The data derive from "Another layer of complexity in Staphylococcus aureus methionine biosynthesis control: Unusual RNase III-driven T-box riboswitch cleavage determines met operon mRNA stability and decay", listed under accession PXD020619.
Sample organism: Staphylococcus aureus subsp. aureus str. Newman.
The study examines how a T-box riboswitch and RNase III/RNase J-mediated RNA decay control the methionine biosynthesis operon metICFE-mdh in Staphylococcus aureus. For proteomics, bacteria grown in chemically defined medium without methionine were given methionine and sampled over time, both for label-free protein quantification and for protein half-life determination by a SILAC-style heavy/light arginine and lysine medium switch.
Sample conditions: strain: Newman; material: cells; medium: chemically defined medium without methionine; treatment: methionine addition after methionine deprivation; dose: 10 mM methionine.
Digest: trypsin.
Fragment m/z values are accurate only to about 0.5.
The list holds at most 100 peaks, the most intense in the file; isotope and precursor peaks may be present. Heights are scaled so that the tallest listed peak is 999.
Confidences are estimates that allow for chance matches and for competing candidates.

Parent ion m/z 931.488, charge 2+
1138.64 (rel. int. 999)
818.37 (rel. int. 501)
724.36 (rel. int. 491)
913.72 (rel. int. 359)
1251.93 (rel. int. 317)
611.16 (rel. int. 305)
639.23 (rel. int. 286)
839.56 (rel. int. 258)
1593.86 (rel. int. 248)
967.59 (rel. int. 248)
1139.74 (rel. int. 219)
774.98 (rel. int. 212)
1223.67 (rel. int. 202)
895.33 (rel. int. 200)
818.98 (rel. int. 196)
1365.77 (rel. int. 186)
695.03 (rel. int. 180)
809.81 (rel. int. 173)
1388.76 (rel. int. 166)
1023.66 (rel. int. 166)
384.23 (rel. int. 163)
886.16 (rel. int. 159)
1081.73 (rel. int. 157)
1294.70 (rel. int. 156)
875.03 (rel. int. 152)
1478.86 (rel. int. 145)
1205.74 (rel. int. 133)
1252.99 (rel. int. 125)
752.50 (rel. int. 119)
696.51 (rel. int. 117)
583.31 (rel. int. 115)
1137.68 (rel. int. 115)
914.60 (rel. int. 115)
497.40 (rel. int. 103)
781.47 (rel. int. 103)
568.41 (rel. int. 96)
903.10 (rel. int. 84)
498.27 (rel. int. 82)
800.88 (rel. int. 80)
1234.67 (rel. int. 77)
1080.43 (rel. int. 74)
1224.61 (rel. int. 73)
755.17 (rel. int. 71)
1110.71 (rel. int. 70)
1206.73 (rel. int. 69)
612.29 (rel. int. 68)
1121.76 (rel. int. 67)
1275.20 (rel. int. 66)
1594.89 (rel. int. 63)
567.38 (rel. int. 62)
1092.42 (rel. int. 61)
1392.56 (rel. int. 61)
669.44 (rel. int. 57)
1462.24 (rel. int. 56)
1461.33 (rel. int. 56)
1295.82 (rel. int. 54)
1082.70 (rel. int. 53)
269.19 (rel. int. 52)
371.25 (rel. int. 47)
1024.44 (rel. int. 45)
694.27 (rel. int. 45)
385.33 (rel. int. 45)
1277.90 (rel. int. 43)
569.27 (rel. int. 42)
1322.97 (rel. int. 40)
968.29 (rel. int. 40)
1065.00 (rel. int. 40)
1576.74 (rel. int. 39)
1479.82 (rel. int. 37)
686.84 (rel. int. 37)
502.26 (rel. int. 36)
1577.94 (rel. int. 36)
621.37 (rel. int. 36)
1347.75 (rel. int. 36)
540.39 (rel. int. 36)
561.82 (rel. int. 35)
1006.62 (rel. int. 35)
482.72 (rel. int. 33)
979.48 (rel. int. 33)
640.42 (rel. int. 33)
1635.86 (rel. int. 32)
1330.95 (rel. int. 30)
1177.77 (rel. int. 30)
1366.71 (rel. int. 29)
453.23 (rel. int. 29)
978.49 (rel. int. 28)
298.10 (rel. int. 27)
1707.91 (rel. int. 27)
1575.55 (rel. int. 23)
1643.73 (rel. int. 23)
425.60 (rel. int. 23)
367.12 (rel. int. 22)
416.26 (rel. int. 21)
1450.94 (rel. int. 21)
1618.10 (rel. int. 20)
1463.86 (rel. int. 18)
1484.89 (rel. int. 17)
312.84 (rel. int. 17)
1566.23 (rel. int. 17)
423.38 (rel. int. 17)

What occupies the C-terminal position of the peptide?
The residue is lysine (K).

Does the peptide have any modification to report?
Yes (carbamidomethylation on C4 and a heavy SILAC label on K19).

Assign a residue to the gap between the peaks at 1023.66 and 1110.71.
Spacing 87.05 -> serine (S), residue mass 87.03.

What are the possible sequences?
1. IISC(cam)HIGNGASIAAIDGGK(+8) - 99%

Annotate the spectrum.
- 269.19: y3
- 367.12: y4-NH3
- 384.23: y4
- 385.33: y4 isotope
- 497.40: y5
- 568.41: y6
- 569.27: y6 isotope
- 583.31: a5
- 611.16: b5
- 612.29: b5 isotope
- 621.37: y7-H2O
- 695.03: y15^2
- 696.51: a6
- 724.36: b6
- 752.50: y8
- 774.98: y16^2
- 781.47: b7
- 818.37: y17^2
- 839.56: y9
- 875.03: y18^2
- 967.59: y11
- 1006.62: b10-NH3
- 1023.66: b10
- 1081.73: y12
- 1082.70: y12 isotope
- 1110.71: b11
- 1138.64: y13
- 1139.74: y13 isotope
- 1205.74: b12-H2O
- 1223.67: b12
- 1224.61: b12 isotope
- 1234.67: y14-NH3
- 1251.93: y14
- 1252.99: y14 isotope
- 1294.70: b13
- 1295.82: b13 isotope
- 1347.75: b14-H2O
- 1365.77: b14
- 1366.71: b14 isotope
- 1388.76: y15
- 1478.86: b15
- 1479.82: b15 isotope
- 1576.74: b16-NH3
- 1577.94: b16-NH3 isotope
- 1593.86: b16
- 1594.89: b16 isotope
- 1635.86: y17
- 1707.91: b18

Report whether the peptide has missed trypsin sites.
None were missed.

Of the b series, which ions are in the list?
b5, b6, b7, b10, b11, b12, b13, b14, b15, b16 and b18.